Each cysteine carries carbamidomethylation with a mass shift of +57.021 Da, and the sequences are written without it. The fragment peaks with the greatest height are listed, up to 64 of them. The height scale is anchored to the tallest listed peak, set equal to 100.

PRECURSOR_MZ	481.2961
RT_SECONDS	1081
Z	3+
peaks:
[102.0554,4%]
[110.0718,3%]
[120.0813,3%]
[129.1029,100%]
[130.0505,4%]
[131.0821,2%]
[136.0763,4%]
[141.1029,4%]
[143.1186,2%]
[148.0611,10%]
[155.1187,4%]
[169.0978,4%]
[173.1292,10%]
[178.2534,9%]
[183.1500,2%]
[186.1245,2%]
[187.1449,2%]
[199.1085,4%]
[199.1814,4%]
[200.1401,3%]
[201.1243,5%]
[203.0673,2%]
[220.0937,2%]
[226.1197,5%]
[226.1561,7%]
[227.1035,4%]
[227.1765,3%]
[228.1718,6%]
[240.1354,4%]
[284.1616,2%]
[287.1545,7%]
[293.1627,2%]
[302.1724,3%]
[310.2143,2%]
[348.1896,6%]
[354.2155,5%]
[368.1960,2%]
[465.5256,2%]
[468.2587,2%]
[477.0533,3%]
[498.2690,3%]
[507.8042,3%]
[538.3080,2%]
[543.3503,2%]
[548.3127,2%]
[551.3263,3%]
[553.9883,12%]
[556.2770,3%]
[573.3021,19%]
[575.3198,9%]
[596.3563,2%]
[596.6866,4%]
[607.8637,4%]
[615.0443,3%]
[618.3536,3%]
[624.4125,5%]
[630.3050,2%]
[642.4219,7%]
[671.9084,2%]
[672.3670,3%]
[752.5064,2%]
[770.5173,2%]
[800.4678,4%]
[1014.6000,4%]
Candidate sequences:
1. VKTVTIKVPQKNS [0.99]
PTMs: none; Monoisotopic mass: 1440.8664 Da; Mass error: +0.0 ppm; Protein's organism: Homo sapiens; Residues the ladder does not order: T3-V4, T5-I6, P9-Q10, N12-S13
Interpreted peaks: 220.0937 = y2; 348.1896 = y3; 573.3021 = y5; 287.1545 = y5++; 672.3670 = y6; 800.4678 = y7; 1014.6000 = y9; 507.8042 = y9++; 607.8637 = y11++; 671.9084 = y12++; 228.1718 = b2; 642.4219 = b6; 770.5173 = b7; 203.0673 = y2-NH3; 556.2770 = y5-NH3; 624.4125 = b6-H2O; 752.5064 = b7-H2O; 284.1616 = int(TVT-H2O); 302.1724 = int(TVT); 354.2155 = int(PQK); 468.2587 = int(PQKN)

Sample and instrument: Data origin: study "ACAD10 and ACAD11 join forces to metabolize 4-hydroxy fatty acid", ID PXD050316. Sample source (organism): Homo sapiens. Experimental condition: material: cell lysate affinity pull-down; extract: anti-HA pull-down. The protease here was Glu-C. Acquired on Orbitrap Fusion Lumos with HCD.